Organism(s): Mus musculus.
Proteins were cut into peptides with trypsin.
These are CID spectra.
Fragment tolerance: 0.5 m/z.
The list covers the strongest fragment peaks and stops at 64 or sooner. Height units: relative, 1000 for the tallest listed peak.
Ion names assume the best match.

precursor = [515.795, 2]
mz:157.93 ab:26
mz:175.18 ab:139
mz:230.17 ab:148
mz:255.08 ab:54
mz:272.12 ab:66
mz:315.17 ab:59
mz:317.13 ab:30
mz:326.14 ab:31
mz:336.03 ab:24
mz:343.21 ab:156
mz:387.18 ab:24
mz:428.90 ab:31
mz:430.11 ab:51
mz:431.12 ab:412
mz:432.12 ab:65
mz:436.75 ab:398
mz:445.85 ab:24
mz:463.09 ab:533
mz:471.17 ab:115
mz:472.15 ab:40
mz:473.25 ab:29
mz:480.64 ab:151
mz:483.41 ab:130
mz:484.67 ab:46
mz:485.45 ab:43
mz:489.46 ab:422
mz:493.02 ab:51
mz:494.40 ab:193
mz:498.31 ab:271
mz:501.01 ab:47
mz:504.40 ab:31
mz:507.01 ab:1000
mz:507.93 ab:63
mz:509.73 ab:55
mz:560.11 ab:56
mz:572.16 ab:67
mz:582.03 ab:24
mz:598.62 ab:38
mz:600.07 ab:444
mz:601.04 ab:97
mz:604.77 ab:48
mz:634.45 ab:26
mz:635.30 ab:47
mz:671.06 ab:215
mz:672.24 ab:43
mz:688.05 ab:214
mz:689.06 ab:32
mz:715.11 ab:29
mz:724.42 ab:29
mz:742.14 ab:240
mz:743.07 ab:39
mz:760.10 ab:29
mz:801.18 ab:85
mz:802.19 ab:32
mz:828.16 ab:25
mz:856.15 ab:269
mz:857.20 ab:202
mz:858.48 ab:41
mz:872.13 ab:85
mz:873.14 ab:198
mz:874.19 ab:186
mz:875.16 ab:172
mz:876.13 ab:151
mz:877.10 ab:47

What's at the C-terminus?
Arginine, i.e. R.

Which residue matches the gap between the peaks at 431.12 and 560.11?
Between the peaks lies a gap of 128.99, matching glutamate (E), for which the residue mass is 129.04.

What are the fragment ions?
mz,ion
431.12,y4
560.11,y5 +E
688.05,y6 +Q
343.21,b1 +[+229.1629]-L
471.17,b2 +Q
600.07,b3 +E
671.06,b4 +A
742.14,b5 +A
856.15,b6 +N
157.93,y1-NH3
582.03,b3-H2O
572.16,a3
507.01,precursor-H2O++
432.12,y4 13C
472.15,b2 13C
601.04,b3 13C
672.24,b4 13C
689.06,y6 13C
743.07,b5 13C

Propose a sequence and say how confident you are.
[+229.1629]-LQEAANR
Match probability: 99%